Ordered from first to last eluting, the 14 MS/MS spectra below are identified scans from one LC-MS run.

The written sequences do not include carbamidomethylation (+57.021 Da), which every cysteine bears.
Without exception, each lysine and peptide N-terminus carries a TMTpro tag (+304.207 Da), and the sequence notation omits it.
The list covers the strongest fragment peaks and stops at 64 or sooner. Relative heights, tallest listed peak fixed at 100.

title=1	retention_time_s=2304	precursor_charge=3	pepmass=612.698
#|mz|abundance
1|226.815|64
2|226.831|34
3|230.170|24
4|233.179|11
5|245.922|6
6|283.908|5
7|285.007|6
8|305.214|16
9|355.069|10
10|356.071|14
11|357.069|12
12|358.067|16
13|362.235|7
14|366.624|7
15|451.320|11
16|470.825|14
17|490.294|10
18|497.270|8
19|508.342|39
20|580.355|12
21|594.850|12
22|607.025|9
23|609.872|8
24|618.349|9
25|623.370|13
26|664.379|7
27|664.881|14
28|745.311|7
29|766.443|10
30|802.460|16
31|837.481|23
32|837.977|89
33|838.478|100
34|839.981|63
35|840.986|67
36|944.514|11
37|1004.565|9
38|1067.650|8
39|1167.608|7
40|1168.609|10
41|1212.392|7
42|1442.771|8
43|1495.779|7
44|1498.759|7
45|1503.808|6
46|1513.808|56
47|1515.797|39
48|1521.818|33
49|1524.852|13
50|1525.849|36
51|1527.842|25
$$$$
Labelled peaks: 508.342: y2, 305.214: whole tag, 664.881: b6^2+, 623.370: y3, 451.320: y1, 490.294: b2, 607.025: precursor-NH3^3+, 618.349: b3, 609.872: y5^2+, 362.235: b1
First choice: GQQYKDGK
Assignment confidence: high
Elemental formula: C63[13C]21H137N15[15N]6O23

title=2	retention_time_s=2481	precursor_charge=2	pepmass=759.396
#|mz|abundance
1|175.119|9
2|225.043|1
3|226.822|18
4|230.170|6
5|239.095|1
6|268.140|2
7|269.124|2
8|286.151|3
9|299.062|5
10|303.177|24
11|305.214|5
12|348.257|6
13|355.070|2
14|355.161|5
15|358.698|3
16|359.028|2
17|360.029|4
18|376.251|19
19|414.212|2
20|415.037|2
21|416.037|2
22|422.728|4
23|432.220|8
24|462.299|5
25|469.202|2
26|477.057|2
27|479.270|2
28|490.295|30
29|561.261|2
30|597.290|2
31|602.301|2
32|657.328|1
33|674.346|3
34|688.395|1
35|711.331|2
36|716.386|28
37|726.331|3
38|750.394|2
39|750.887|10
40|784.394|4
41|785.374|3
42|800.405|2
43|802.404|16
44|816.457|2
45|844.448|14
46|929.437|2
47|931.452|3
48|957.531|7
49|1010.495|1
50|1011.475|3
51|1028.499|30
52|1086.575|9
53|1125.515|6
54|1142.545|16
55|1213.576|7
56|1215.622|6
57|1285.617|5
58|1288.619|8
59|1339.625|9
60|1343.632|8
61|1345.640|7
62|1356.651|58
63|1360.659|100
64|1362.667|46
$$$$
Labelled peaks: 490.295: b2, 1028.499: y8, 716.386: b4, 303.177: y2, 376.251: b1, 1142.545: y9, 802.404: y6, 844.448: b5, 750.887: precursor-NH3^2+, 1086.575: b7, 175.119: y1, 432.220: y3, 957.531: b6, 1125.515: y9-NH3, 1215.622: b8, 348.257: a1, 305.214: whole tag, 355.161: internal PEQ, 462.299: a2, 784.394: y6-H2O, 674.346: y5, 1011.475: y8-NH3, 785.374: y6-NH3, 286.151: y2-NH3, 931.452: y7, 726.331: internal PEQLEE, 561.261: y4, 816.457: a5, 597.290: internal PEQLE, 750.394: precursor-H2O^2+, 469.202: internal NPEQ, 414.212: y3-H2O, 1010.495: y8-H2O, 688.395: a4
First choice: ANPEQLEEQR
Assignment confidence: very high
Elemental formula: C57[13C]7H105N17[15N]2O23

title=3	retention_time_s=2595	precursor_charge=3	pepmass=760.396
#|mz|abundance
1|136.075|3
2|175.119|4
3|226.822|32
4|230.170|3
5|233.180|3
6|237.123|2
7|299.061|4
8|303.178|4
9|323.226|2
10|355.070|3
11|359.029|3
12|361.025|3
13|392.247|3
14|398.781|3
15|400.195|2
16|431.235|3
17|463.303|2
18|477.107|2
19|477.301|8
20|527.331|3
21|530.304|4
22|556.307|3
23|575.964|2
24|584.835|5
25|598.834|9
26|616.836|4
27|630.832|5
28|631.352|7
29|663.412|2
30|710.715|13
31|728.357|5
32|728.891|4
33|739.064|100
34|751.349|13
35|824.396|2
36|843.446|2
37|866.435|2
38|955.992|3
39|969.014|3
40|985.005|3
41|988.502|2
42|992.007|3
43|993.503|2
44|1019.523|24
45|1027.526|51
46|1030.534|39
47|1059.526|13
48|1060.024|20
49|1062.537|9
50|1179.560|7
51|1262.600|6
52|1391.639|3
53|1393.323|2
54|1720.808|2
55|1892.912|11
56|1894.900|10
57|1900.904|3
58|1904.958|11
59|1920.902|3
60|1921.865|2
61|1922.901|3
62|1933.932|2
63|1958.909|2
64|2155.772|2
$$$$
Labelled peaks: 739.064: precursor-CH4SO^3+, 1019.523: y8, 477.301: b3^2+, 631.352: y5, 1179.560: y9, 1262.600: y10-CH4SO, 630.832: b5^2+, 175.119: y1, 530.304: y4, 303.178: y2, 392.247: b1, 1391.639: y11-CH4SO, 136.075: Imm-Y, 866.435: b9-H2O^2+, 400.195: y3-NH3
First choice: SKEM(+15.99)CPYQTLNQR
Assignment confidence: high
Elemental formula: C84[13C]14H161N23[15N]4O30S2

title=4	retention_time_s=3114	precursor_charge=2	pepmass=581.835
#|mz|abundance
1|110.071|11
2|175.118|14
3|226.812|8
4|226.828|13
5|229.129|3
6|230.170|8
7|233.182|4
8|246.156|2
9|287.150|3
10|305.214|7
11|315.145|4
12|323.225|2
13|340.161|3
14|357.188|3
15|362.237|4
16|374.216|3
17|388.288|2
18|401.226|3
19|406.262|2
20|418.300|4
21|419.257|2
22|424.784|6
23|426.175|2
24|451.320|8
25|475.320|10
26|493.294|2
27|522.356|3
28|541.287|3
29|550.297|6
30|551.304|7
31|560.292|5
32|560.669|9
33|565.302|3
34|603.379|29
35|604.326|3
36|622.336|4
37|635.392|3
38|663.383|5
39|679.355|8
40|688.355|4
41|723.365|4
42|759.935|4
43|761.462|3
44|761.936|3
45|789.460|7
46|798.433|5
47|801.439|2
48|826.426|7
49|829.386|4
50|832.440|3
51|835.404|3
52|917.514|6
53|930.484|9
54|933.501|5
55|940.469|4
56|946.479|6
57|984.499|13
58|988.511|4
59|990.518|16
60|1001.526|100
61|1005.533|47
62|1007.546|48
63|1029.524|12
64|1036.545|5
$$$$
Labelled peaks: 603.379: b3, 175.118: y1, 475.320: b2, 305.214: whole tag, 789.460: b4, 917.514: b5, 560.292: y4, 688.355: y5, 362.237: b1, 229.129: y2-NH3, 761.462: a4, 374.216: y3, 401.226: y6^2+, 357.188: y3-NH3, 246.156: y2, 801.439: y6
First choice: GLQWQAR
Assignment confidence: very high
Elemental formula: C46[13C]7H84N14[15N]2O13

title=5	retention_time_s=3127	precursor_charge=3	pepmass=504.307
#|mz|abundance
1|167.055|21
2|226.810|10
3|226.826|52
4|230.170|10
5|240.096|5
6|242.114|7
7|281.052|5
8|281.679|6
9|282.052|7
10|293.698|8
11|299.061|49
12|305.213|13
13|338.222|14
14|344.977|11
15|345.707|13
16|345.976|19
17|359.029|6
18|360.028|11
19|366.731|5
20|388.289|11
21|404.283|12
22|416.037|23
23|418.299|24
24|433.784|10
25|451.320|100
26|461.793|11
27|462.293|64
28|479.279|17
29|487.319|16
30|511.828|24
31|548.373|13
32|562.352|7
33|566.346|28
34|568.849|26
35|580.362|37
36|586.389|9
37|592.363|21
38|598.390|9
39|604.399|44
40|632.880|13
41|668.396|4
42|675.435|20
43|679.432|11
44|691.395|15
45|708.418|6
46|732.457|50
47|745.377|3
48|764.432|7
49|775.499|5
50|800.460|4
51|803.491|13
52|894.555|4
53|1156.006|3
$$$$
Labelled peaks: 451.320: y1, 732.457: b5, 604.399: b3, 580.362: y2, 418.299: b1, 675.435: b4, 487.319: b2-H2O, 691.395: y3-NH3, 305.213: whole tag, 803.491: b6, 345.707: y3-H2O^2+, 586.389: b3-H2O, 562.352: y2-H2O, 281.679: y2-H2O^2+, 708.418: y3, 775.499: a6
First choice: ISVAGAQEK
Assignment confidence: very high
Elemental formula: C54[13C]14H117N13[15N]4O20

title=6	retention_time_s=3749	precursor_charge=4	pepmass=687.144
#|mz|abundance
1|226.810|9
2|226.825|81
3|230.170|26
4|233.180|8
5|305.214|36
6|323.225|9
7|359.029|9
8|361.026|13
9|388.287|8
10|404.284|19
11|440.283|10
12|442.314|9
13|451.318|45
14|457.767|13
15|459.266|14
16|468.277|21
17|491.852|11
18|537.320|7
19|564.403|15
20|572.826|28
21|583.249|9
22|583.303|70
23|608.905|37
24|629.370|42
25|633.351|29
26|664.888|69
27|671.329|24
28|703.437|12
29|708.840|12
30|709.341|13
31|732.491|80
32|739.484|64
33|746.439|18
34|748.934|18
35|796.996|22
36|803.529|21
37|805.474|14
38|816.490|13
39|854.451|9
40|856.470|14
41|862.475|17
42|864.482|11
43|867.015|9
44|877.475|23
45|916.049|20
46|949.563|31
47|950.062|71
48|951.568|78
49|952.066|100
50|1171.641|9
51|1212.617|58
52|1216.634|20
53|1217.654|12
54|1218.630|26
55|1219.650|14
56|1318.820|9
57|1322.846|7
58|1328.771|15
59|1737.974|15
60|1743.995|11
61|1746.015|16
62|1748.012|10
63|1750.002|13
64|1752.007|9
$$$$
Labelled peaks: 451.318: y1, 608.905: y5^2+, 305.214: whole tag, 633.351: b3, 877.475: b5, 404.284: b1, 746.439: b4, 709.341: b10^2+ 13C, 708.840: b10^2+, 491.852: y3^2+, 1171.641: y15^2+, 442.314: y2^2+
First choice: VNDIMHTGDEIPHVKK
Assignment confidence: high
Elemental formula: C103[13C]21H204N26[15N]6O34S

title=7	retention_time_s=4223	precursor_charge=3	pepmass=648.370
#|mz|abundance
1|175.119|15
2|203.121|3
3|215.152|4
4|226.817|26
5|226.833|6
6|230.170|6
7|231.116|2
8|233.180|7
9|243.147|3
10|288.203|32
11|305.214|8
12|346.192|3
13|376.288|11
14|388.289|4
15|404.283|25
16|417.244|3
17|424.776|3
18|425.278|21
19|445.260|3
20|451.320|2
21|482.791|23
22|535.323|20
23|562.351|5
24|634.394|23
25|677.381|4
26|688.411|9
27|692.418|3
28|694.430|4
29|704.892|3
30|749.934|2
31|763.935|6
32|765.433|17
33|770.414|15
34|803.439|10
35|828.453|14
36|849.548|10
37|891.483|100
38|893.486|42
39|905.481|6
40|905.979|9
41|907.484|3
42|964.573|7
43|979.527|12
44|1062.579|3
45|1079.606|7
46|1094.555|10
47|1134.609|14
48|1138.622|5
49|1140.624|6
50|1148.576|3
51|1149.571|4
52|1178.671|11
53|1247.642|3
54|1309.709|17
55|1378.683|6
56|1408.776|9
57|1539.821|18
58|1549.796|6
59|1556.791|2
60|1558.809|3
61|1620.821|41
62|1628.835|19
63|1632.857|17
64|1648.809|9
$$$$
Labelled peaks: 288.203: y2, 404.283: b1, 634.394: b3, 482.791: y5^2+, 425.278: y4^2+, 535.323: b2, 1539.821: y10, 765.433: b4, 1309.709: y8, 175.119: y1, 770.414: y10^2+, 828.453: b9^2+, 979.527: b6, 376.288: a1, 1178.671: y7, 1094.555: b7, 849.548: y4, 1408.776: y9, 305.214: whole tag, 964.573: y5, 1079.606: y6, 763.935: b8^2+, 562.351: internal KE, 677.381: internal DKE, 203.121: internal MV-CO, 1062.579: y6-NH3, 417.244: y3, 704.892: y9^2+, 231.116: internal MV
First choice: VMVMVDDKELR
Assignment confidence: very high
Elemental formula: C72[13C]14H149N17[15N]4O24S2

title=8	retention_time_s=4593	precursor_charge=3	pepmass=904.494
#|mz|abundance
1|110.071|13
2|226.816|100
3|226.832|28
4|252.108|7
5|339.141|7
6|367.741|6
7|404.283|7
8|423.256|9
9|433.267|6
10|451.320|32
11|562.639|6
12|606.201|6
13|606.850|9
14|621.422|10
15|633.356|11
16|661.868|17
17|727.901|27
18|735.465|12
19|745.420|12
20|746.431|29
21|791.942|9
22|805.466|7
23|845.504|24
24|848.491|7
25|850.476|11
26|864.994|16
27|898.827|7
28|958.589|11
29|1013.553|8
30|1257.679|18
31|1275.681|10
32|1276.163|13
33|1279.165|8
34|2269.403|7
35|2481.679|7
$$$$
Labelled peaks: 451.320: y1, 746.431: b5, 727.901: b12^2+, 845.504: b6, 1257.679: y8, 661.868: b11-H2O^2+, 110.071: Imm-H, 735.465: y4, 633.356: b4, 958.589: b7, 621.422: y3, 1013.553: y6, 339.141: internal SHN, 898.827: precursor-NH3^3+, 252.108: internal HN
First choice: AEAGIVISASHNPFYDNGIK
Assignment confidence: high
Elemental formula: C110[13C]14H193N27[15N]4O36

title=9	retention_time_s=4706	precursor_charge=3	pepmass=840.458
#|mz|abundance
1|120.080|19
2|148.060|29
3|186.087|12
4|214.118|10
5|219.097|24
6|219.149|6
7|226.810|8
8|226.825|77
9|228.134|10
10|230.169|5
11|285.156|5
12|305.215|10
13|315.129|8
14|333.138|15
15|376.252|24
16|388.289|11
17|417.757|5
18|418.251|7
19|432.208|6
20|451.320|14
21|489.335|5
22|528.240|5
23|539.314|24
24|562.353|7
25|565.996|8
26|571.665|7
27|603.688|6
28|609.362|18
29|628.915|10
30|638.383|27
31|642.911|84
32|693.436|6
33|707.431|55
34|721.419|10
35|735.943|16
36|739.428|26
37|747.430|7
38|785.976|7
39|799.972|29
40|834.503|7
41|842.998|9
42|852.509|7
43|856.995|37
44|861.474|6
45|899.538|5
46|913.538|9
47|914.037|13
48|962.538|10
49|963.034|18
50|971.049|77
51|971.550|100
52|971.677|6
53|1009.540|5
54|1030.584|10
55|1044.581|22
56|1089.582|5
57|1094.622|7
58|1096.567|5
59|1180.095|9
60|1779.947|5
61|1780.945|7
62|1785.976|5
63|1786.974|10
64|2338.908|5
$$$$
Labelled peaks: 971.550: b12^2+ 13C, 642.911: b6^2+, 971.049: b12^2+, 707.431: b7^2+, 856.995: b10^2+, 148.060: y1, 799.972: b9^2+, 638.383: b3, 739.428: b4, 539.314: b2, 219.097: y2, 376.252: b1, 1044.581: b13^2+, 120.080: Imm-F, 963.034: b12-NH3^2+ 13C, 735.943: b8^2+, 333.138: y4, 914.037: b11^2+ 13C, 186.087: internal GQ, 721.419: b4-H2O, 228.134: internal NL, 305.215: whole tag, 214.118: internal VGG, 962.538: b12-NH3^2+, 913.538: b11^2+, 315.129: y4-H2O, 852.509: b5, 747.430: internal KEGQ, 1780.945: y14, 562.353: internal KE, 834.503: b5-H2O, 432.208: y5, 285.156: internal VGGA
First choice: AYVTLKEGQNLDFVGGAE
Assignment confidence: very high
Elemental formula: C101[13C]14H181N23[15N]4O35

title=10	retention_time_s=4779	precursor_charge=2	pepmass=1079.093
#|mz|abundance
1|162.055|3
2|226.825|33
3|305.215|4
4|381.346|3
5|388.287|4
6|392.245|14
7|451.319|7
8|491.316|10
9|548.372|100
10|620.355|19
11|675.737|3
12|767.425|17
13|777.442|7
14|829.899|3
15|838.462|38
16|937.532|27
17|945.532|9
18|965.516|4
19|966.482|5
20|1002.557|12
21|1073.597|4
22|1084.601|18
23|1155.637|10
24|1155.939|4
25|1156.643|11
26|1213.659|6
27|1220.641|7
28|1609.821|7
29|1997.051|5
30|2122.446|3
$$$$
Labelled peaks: 548.372: y2, 838.462: b5, 937.532: b6, 620.355: b3, 1084.601: b7, 767.425: b4, 392.245: b1, 1002.557: y7, 1156.643: b8 13C, 1155.637: b8, 491.316: b2, 945.532: y6, 1609.821: b13, 451.319: y1, 777.442: y4, 1073.597: y8, 305.215: whole tag
First choice: SVEFAVFAGPANDPK
Assignment confidence: very high
Elemental formula: C87[13C]14H155N19[15N]4O28

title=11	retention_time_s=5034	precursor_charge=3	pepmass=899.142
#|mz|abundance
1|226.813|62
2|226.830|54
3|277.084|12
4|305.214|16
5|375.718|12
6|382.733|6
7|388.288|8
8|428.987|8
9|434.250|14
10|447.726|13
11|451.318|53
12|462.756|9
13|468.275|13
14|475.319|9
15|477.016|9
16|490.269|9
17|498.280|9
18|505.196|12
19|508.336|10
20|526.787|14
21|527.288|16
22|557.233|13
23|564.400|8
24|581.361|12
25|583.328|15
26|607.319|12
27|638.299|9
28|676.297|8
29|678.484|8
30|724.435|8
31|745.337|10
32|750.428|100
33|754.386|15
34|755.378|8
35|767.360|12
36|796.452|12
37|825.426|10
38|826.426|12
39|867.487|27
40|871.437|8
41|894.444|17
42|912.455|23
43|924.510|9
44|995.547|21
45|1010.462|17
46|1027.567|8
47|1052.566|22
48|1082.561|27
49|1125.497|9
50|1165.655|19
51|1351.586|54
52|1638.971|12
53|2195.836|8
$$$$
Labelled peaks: 750.428: y4, 451.318: y1, 867.487: b5, 1052.566: b8, 995.547: b7, 1165.655: b9, 305.214: whole tag, 468.275: b1, 581.361: b2, 796.452: b4, 375.718: y4^2+, 505.196: internal M(+15.99)ELD, 924.510: b6
First choice: YLSQAGAGLM(+15.99)ELDYLPSDK
Assignment confidence: very high
Elemental formula: C108[13C]14H193N23[15N]4O38S

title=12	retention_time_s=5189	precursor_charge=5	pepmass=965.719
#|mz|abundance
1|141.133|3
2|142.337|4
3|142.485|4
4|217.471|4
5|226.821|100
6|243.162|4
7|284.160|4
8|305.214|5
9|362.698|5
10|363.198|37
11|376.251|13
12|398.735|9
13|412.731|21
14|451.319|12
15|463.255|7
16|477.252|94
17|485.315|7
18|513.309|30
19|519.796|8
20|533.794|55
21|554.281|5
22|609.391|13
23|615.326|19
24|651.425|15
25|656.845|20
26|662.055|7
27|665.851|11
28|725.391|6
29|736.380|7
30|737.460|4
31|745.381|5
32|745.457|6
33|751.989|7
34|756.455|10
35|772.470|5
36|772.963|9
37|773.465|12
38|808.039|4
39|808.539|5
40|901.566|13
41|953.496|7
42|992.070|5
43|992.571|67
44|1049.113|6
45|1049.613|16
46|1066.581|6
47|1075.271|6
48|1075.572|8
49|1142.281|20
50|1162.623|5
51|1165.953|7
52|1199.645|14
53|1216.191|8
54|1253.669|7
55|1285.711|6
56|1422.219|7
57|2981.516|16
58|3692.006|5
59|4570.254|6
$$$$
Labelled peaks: 477.252: b6^2+, 992.571: y14^2+, 533.794: b7^2+, 363.198: b4^2+, 513.309: b2, 412.731: b5^2+, 656.845: b9-H2O^2+, 615.326: b8^2+, 1049.613: y15^2+ 13C, 651.425: y6^2+, 376.251: b1, 609.391: y3, 451.319: y1, 773.465: y9^2+ 13C, 665.851: b9^2+, 756.455: y4, 772.963: y9^2+, 485.315: a2, 662.055: y14^3+, 1253.669: y30^3+, 953.496: b6, 1049.113: y15^2+, 725.391: b4, 1066.581: b7, 554.281: internal PDVEL, 305.214: whole tag
First choice: AHPDVELYTASIDQGLNEHGYIIPGLGDAGDKIFGTK
Assignment confidence: high
Elemental formula: C199[13C]21H342N48[15N]6O66

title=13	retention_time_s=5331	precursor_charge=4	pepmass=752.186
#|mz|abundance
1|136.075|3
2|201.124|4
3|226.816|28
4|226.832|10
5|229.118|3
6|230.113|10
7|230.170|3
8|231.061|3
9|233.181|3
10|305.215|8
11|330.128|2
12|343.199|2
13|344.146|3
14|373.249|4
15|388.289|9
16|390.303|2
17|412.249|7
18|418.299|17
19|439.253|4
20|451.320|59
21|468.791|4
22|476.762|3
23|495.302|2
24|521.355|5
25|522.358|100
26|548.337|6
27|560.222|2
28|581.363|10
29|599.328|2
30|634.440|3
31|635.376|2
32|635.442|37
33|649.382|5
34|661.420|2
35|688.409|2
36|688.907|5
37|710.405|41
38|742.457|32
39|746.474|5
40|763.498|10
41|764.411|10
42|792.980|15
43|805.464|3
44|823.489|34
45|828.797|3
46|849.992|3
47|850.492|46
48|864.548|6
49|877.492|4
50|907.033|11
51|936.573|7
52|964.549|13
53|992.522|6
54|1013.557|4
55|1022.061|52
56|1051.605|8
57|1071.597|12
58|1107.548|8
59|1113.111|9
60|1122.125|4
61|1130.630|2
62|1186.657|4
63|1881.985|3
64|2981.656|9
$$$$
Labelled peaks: 522.358: y2, 451.320: y1, 1022.061: b12^2+, 850.492: b9^2+, 710.405: b3, 635.442: y3, 823.489: b4, 742.457: b7^2+, 418.299: b1, 792.980: b8^2+, 964.549: b11^2+, 1071.597: b13^2+, 907.033: b10^2+, 230.113: internal TQ, 581.363: b2, 764.411: internal DKTD, 763.498: y4, 1113.111: b14-H2O^2+, 1051.605: b6, 305.215: whole tag, 936.573: b5, 548.337: internal DK, 864.548: y5, 746.474: y4-NH3, 649.382: internal DKT, 1122.125: b14^2+, 1013.557: b12-NH3^2+, 201.124: internal VT, 344.146: internal DID, 229.118: internal LD, 231.061: internal DD, 136.075: Imm-Y, 661.420: internal LDK, 343.199: internal TQL, 390.303: a1, 330.128: internal DDV
First choice: IYELLDKTDIDDVTQLAK
Assignment confidence: very high
Elemental formula: C117[13C]21H228N24[15N]6O42

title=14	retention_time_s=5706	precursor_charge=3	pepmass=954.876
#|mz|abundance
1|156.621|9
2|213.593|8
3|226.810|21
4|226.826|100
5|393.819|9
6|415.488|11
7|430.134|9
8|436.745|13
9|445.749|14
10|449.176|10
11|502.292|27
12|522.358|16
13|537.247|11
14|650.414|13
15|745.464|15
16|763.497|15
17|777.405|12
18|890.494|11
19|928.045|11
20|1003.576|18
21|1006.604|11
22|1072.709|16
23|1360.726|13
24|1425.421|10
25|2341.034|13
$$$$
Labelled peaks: 1003.576: b7, 522.358: y2, 1072.709: y7, 763.497: y4, 650.414: y3, 1360.726: b10, 777.405: b5, 890.494: b6
First choice: ANEGTLLLDEIGEMPLVLQAK
Assignment confidence: high
Elemental formula: C115[13C]14H218N26[15N]4O39S

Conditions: The protease here was trypsin. The spectra were recorded on Orbitrap Fusion Lumos.